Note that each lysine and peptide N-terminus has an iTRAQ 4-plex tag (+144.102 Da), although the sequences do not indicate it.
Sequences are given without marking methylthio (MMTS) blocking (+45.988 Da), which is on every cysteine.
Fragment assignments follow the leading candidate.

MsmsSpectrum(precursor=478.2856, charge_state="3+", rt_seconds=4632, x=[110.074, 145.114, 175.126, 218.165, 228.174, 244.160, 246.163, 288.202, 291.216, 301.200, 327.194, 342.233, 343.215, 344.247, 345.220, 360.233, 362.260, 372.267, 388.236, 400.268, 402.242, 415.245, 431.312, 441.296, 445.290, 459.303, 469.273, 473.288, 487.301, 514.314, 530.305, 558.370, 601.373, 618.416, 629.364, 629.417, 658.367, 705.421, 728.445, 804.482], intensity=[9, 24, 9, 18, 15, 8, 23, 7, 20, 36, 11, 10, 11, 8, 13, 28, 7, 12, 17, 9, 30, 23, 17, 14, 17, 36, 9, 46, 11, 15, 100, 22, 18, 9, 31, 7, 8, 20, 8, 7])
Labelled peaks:
218.17	a1
345.22	b2
402.24	b3
459.30	VSK internal
473.29	b4
530.31	b5
558.37	VVSK internal
601.37	y4-NH3
629.36	b6
705.42	y5
728.45	b7
804.48	y6
Possible peptides:
- TVGAGVVSKVVE | 0.99
Precursor error: -13.3 ppm; Matched intensity: 47%; Bond coverage: 6 of 11; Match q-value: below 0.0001; Observed mass: 1431.835 Da

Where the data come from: The sample originates from Acidithiobacillus ferrooxidans ATCC 53993. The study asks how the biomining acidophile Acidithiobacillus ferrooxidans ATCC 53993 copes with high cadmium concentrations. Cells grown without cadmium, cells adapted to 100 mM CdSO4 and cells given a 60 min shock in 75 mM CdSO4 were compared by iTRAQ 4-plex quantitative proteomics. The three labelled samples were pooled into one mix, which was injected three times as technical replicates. The sample: strain: ATCC 53993; material: cells; itraq mix: control (114), adapted to 100 mM CdSO4 (115), 60 min shock in 75 mM CdSO4 (116). Enzyme used for proteolysis: trypsin. Source instrument: TripleTOF 5600.